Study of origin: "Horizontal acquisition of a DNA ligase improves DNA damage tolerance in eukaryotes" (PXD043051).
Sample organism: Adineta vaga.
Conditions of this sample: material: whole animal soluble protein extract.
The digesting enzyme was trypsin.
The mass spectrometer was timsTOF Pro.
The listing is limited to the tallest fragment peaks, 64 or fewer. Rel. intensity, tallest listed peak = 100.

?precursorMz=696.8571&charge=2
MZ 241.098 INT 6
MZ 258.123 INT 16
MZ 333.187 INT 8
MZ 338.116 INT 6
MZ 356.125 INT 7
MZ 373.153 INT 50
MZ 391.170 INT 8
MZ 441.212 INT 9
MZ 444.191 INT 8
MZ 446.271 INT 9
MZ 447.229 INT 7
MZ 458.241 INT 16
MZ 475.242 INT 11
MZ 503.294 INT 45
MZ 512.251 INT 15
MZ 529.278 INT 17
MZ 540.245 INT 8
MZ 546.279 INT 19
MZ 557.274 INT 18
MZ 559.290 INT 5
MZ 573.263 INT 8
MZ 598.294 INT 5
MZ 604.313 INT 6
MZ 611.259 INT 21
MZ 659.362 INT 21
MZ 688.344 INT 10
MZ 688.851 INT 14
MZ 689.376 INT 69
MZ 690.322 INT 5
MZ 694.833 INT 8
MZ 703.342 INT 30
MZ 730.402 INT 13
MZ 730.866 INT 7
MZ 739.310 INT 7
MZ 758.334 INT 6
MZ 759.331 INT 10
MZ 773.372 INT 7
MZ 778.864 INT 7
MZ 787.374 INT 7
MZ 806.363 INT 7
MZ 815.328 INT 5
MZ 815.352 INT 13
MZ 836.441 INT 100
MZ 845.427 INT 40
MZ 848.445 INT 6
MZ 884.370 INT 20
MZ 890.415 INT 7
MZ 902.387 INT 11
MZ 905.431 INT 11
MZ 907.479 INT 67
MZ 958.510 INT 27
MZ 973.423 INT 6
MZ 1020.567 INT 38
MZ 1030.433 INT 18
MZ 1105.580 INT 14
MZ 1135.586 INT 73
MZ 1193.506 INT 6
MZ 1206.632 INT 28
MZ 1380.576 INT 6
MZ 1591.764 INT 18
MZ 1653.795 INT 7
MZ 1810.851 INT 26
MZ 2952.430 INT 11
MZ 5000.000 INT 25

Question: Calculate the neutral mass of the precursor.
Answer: Computed: 1391.700 Da. Method: (m/z − 1.00728) × 2.

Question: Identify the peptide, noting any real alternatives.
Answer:
* WADLAFWGLASR (secure)

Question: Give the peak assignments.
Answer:
333.187 y3+
446.271 y4+
503.294 y5+
689.376 y6+
836.441 y7+
907.479 y8+
1020.567 y9+
1135.586 y10+
1206.632 y11+
258.123 b2+
373.153 b3+
557.274 b5+
890.415 b7+
559.290 y10-H2O++
529.278 a5+
688.344 precursor-NH3++
688.851 precursor-NH3++ isotope

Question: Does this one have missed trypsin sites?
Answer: None present.

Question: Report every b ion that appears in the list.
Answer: b2, b3, b5 and b7.

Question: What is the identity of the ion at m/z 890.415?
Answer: Assignment for m/z 890.415: b7+, i.e. the first 7 residues (WADLAFW), charge 1+.